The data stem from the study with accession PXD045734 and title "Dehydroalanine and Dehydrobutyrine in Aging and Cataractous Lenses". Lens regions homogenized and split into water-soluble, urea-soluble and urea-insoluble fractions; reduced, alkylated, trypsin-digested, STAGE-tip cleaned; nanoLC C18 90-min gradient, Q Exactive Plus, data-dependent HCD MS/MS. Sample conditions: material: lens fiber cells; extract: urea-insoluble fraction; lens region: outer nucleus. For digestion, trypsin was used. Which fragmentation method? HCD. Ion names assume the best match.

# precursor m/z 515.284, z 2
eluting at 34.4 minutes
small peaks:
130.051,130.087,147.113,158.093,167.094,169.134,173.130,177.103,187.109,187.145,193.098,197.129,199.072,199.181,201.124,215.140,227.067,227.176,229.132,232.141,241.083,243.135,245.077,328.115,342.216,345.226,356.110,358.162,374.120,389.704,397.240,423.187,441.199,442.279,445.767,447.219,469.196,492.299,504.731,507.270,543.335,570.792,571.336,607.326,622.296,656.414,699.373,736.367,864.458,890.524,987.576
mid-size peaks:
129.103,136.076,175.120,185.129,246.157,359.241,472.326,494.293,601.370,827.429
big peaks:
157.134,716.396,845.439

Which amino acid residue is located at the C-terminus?
Arginine, symbol R.

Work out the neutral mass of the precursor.
1028.553 Da; that is (m/z − 1.00728) times 2.

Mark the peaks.
175.120 [y1] | 246.157 [y2] | 359.241 [y3] | 472.326 [y4] | 601.370 [y5] | 716.396 [y6] | 845.439 [y7] | 185.129 [b2] | 158.093 [y1-NH3] | 229.132 [y2-NH3] | 342.216 [y3-NH3] | 699.373 [y6-NH3] | 827.429 [y7-H2O] | 157.134 [a2] | 199.181 [internal LL-CO] | 215.140 [internal IE-CO] | 227.067 [internal EN[+0.9840]-H2O] | 227.176 [internal LL] | 243.135 [internal IE] | 245.077 [internal EN[+0.9840]] | 356.110 [internal EN[+0.9840]E-H2O] | 358.162 [internal IEN[+0.9840]] | 374.120 [internal EN[+0.9840]E]

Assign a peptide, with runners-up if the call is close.
AIEN[+0.9840]ELLAR
Probability correct: 99%

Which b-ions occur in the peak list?
b2.